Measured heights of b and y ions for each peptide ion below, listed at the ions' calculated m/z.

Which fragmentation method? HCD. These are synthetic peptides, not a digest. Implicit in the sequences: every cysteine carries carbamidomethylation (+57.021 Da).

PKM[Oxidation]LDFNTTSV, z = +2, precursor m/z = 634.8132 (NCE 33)
118.086 25 y1
205.118 100 y2
226.155 31 b2
306.166 15 y3
373.190 12 b3
482.234 10 b8^2
486.274 11 b4
601.301 31 b5
748.370 19 b6
862.413 27 b7
963.460 10 b8
1064.508 15 b9

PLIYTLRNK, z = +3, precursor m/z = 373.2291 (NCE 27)
147.113 19 y1
211.144 46 b2
316.198 4 y5^2
324.228 12 b3
397.730 50 y6^2
417.257 14 y3
454.272 77 y7^2
510.814 51 y8^2
530.341 24 y4
631.389 74 y5
794.452 100 y6
907.536 7 y7

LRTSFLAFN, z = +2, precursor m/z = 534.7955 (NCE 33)
133.061 100 y1
270.192 5 b2
280.129 34 y2
303.174 1 b5^2
351.166 1 y3
359.716 1 b6^2
371.240 1 b3
395.235 1 b7^2
458.272 4 b4
605.341 30 b5
718.425 48 b6
789.462 93 b7
936.530 15 b8

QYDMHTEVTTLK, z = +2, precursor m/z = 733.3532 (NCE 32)
147.113 100 y1
260.197 58 y2
292.129 21 b2
361.245 36 y3
407.156 24 b3
462.292 34 y4
464.759 28 y8^2
530.279 18 y9^2
561.361 23 y5
587.792 18 y10^2
669.324 27 y11^2
690.403 21 y6
791.451 78 y7
928.510 46 y8
1004.414 7 b8
1059.550 22 y9
1105.462 6 b9
1174.577 38 y10